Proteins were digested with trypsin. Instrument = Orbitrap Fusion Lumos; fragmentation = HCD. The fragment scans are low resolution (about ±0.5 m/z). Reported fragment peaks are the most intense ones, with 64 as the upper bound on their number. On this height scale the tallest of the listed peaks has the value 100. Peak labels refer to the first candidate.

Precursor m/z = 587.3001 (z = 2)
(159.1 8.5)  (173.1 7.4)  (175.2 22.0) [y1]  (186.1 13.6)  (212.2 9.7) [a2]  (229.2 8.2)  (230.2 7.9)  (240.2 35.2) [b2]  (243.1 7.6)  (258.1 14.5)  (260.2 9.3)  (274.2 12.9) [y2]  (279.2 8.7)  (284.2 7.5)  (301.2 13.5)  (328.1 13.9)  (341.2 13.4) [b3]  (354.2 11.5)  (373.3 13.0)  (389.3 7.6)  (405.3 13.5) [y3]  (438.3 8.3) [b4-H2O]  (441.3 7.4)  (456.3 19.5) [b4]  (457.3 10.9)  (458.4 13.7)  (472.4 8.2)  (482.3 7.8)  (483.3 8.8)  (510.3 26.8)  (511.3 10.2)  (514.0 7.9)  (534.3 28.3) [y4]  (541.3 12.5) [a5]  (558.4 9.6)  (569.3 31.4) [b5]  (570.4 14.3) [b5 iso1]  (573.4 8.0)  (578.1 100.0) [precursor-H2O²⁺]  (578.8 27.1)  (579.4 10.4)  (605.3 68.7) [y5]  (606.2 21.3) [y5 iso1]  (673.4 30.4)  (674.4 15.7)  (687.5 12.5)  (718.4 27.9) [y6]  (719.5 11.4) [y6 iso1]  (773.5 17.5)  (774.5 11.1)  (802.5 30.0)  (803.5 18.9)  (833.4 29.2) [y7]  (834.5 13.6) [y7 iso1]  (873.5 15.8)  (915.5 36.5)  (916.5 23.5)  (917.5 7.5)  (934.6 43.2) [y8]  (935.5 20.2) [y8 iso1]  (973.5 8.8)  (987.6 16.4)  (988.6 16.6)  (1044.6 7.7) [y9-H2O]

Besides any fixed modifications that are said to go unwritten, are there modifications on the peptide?
Yes, modified as follows: cyclisation to pyroglutamate on the N-terminus.

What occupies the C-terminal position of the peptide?
Arginine, symbol R.

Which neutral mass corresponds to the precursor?
(m/z − 1.00728) × 2 = 1172.586 Da.

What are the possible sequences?
[Gln->pyro-Glu]-QKTDLAEMVR (confidence 0.99)